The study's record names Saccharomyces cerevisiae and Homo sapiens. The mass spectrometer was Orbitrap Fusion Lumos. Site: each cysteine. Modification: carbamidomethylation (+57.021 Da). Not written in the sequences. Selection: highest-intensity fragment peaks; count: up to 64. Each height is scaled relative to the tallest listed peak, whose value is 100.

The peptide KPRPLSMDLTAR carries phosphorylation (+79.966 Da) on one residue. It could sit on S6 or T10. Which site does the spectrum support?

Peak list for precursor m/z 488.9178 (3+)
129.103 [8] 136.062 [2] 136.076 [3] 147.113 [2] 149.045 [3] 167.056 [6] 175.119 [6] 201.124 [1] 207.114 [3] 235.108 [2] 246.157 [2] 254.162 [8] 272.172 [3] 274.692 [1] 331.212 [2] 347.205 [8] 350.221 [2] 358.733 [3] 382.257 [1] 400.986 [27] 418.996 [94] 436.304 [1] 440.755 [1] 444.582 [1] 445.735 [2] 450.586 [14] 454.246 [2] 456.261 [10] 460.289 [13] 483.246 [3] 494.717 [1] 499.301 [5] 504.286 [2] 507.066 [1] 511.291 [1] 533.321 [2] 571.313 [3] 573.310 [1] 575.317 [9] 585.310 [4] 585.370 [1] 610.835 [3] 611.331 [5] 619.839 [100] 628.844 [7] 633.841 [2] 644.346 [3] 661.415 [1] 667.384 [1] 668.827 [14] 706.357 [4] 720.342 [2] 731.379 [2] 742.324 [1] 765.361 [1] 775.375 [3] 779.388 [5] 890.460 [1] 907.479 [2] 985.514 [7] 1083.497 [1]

Ion(s) y3 at 347.205, y4 at 460.289 and y5 at 575.317: match for S6, no match for T10. Modification site S6, peptide KPRPLS[+79.9663]MDLTAR.

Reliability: secure, 99%
Peak annotations: 175.119 -> y1, 246.157 -> y2, 347.205 -> y3, 460.289 -> y4, 575.317 -> y5, 706.357 -> y6, 1083.497 -> y9, 668.827 -> y11++, 382.257 -> b3, 775.375 -> y7-H3PO4, 985.514 -> y9-H3PO4, 571.313 -> y10-H3PO4++, 619.839 -> y11-H3PO4++, 661.415 -> b6-H3PO4, 331.212 -> b6-H3PO4++, 907.479 -> b8-H3PO4, 454.246 -> b8-H3PO4++, 494.717 -> b8-NH3++, 456.261 -> precursor-H3PO4+++, 483.246 -> precursor-NH3+++, 254.162 -> int. PR